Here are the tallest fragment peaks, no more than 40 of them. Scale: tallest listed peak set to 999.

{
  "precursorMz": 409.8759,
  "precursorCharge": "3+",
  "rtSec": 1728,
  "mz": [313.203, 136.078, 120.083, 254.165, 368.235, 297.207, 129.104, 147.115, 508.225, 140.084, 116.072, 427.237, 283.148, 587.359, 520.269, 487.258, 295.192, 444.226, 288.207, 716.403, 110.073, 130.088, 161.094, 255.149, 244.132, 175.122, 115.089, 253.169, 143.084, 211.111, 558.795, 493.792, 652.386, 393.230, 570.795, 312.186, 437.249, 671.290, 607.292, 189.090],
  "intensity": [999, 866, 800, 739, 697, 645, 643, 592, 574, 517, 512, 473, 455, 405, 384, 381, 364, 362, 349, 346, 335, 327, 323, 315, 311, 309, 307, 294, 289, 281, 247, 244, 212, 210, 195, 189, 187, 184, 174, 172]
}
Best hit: STGEHEAVELR (0.99)
Bond coverage: 7 of 10 | Measured neutral mass: 1226.606 Da | Peptide ends: one end was not made by the enzyme | Stretches of unproven order: G3-E4, A7-E9
Peak annotations: 110.07 (immonium H); 161.09 (a2); 175.12 (y1); 189.09 (b2); 288.21 (y2); 427.24 (y7^2); 520.27 (y9^2); 570.80 (y10^2); 587.36 (y5); 716.40 (y6)

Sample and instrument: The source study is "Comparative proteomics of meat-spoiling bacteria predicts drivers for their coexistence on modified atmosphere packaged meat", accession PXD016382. The sample: material: bacterial cells; medium: meat simulation medium; time: exponential growth phase. The enzyme used for digestion was trypsin. The fragmentation method was HCD, and the measurements were made on Q Exactive HF-X.